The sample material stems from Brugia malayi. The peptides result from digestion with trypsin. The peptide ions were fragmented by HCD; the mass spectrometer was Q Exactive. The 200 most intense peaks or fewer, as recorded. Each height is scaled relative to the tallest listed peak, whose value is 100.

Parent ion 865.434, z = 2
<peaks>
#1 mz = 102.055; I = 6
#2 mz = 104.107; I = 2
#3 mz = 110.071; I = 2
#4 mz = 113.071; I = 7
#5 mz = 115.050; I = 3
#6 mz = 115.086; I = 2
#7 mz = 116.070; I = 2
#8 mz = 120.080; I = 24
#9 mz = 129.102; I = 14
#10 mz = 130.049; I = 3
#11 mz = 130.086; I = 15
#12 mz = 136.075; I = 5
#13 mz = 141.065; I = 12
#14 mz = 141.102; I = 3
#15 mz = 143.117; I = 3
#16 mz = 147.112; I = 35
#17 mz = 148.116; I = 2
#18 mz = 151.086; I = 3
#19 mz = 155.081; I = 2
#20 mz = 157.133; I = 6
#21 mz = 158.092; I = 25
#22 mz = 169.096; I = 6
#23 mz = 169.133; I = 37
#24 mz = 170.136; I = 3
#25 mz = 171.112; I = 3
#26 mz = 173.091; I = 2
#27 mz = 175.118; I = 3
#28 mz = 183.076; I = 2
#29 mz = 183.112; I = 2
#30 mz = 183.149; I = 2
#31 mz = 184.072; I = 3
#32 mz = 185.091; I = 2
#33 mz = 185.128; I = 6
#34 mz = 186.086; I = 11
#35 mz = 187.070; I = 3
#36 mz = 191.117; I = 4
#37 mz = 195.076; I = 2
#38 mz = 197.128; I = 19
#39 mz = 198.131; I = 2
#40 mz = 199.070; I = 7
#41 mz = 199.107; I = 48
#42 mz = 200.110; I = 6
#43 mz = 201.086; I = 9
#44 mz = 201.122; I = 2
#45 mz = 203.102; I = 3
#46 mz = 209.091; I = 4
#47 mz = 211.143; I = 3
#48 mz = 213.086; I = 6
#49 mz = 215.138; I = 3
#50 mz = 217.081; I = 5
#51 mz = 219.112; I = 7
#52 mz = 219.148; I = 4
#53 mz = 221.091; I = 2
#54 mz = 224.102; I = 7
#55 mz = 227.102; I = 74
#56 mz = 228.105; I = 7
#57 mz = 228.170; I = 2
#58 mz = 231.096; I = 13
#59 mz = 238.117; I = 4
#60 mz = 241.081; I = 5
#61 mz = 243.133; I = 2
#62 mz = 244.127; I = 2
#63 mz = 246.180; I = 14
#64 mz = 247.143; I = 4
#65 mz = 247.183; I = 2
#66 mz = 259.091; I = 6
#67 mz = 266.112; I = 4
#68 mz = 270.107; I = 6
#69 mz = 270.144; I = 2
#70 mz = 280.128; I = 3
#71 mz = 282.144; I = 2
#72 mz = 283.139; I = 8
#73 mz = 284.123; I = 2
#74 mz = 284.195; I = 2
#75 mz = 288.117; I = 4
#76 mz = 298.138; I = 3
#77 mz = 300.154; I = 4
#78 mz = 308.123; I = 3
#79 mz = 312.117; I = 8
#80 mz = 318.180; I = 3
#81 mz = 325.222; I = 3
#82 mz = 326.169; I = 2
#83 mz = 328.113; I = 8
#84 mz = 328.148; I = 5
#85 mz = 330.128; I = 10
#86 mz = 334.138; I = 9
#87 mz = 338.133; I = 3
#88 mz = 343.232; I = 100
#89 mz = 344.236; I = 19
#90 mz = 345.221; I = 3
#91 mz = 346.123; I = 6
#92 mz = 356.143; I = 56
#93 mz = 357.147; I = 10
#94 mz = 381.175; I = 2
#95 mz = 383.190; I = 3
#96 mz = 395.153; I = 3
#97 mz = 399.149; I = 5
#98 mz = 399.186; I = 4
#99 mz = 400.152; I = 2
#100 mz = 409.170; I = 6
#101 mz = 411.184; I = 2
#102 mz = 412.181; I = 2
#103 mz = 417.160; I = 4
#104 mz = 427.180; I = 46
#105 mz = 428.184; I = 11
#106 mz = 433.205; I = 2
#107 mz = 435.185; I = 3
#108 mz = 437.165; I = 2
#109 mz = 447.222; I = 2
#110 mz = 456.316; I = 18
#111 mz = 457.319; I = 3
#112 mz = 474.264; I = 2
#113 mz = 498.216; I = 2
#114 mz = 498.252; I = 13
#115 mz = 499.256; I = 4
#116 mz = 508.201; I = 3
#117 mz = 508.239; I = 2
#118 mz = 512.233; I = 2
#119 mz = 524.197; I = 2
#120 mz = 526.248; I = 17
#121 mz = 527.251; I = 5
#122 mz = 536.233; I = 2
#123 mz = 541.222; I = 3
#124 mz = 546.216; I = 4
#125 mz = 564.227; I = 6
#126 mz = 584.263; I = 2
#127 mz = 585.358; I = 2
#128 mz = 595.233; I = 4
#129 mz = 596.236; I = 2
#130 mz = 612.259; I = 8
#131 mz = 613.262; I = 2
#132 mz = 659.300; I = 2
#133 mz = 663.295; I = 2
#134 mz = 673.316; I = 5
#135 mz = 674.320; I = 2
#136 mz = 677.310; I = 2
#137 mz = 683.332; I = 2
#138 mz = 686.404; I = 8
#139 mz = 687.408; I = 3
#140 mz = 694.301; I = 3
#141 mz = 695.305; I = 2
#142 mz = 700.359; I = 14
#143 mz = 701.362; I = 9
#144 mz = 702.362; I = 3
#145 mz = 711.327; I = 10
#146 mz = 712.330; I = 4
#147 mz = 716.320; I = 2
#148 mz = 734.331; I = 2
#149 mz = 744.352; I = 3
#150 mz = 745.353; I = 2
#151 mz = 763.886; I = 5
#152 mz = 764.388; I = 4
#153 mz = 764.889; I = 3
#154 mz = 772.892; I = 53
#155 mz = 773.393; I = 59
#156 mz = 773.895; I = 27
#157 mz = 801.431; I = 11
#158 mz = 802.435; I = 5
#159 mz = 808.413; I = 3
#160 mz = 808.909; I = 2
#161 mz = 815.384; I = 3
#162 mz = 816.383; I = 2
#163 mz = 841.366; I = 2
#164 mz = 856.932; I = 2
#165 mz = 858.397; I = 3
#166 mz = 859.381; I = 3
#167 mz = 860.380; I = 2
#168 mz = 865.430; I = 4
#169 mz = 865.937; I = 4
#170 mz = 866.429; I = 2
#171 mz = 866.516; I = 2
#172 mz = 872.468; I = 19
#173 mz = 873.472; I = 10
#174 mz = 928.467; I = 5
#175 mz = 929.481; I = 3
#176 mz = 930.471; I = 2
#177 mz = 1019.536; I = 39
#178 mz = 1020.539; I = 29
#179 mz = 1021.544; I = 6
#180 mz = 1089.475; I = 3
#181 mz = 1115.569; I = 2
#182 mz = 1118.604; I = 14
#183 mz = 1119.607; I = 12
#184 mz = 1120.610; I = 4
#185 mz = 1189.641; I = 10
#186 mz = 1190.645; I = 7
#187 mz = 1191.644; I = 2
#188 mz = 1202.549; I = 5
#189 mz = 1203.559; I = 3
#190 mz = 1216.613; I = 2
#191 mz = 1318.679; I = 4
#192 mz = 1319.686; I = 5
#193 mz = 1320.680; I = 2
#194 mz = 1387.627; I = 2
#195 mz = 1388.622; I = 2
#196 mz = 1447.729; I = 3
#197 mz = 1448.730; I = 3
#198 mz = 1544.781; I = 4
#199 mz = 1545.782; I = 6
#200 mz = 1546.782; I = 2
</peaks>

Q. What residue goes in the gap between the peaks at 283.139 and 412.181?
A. The distance between the peaks is 129.042, which fits the residue mass of glutamate (E), 129.043.

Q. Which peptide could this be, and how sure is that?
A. NAPEEAVFADTEIPVK [99%]

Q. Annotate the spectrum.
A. 102.055 = imm(E); 120.080 = imm(F); 129.102 = y1-H2O+; 130.086 = y1-NH3+; 147.112 = y1+; 148.116 = y1+ iso1; 158.092 = a2+; 186.086 = b2+; 228.170 = y2-H2O+; 246.180 = y2+; 247.183 = y2+ iso1; 266.112 = b3-NH3+; 270.107 = internal ADT-H2O; 280.128 = internal APE-H2O; 282.144 = internal EAV-H2O; 283.139 = b3+; 288.117 = internal ADT; 298.138 = internal APE; 300.154 = internal EAV; 312.117 = internal EEA-H2O; 318.180 = internal AVF; 325.222 = y3-H2O+; 328.113 = internal DTE-H2O; 330.128 = internal EEA; 334.138 = internal FAD; 338.133 = internal PEE-H2O; 343.232 = y3+; 344.236 = y3+ iso1; 346.123 = internal DTE; 356.143 = internal PEE; 357.147 = internal PEE iso1; 395.153 = b4-NH3+; 412.181 = b4+; 417.160 = internal ADTE; 427.180 = internal APEE; 428.184 = internal APEE iso1; 433.205 = internal VFAD; 435.185 = internal FADT; 447.222 = internal EAVF; 456.316 = y4+; 457.319 = y4+ iso1; 524.197 = b5-NH3+; 526.248 = internal PEEAV; 527.251 = internal PEEAV iso1; 541.222 = b5+; 584.263 = a6+; 585.358 = y5+; 595.233 = b6-NH3+; 596.236 = b6-NH3+ iso1; 612.259 = b6+; 613.262 = b6+ iso1; 673.316 = internal PEEAVF; 674.320 = internal PEEAVF iso1; 683.332 = a7+; 686.404 = y6+; 687.408 = y6+ iso1; 694.301 = b7-NH3+; 695.305 = b7-NH3+ iso1; 711.327 = b7+; 712.330 = b7+ iso1; 763.886 = y14-H2O++; 764.388 = y14-H2O++ iso1; 764.889 = y14-H2O++ iso2; 772.892 = y14++; 773.393 = y14++ iso1; 773.895 = y14++ iso2; 801.431 = y7+; 802.435 = y7+ iso1; 808.413 = y15++; 808.909 = y15++ iso1; 841.366 = b8-NH3+; 858.397 = b8+; 865.430 = prec++; 865.937 = prec++ iso1; 872.468 = y8+; 873.472 = y8+ iso1; 1019.536 = y9+; 1020.539 = y9+ iso1; 1021.544 = y9+ iso2; 1118.604 = y10+; 1119.607 = y10+ iso1; 1120.610 = y10+ iso2; 1189.641 = y11+; 1190.645 = y11+ iso1; 1191.644 = y11+ iso2; 1318.679 = y12+; 1319.686 = y12+ iso1; 1320.680 = y12+ iso2; 1387.627 = b13+; 1388.622 = b13+ iso1; 1447.729 = y13+; 1448.730 = y13+ iso1; 1544.781 = y14+; 1545.782 = y14+ iso1; 1546.782 = y14+ iso2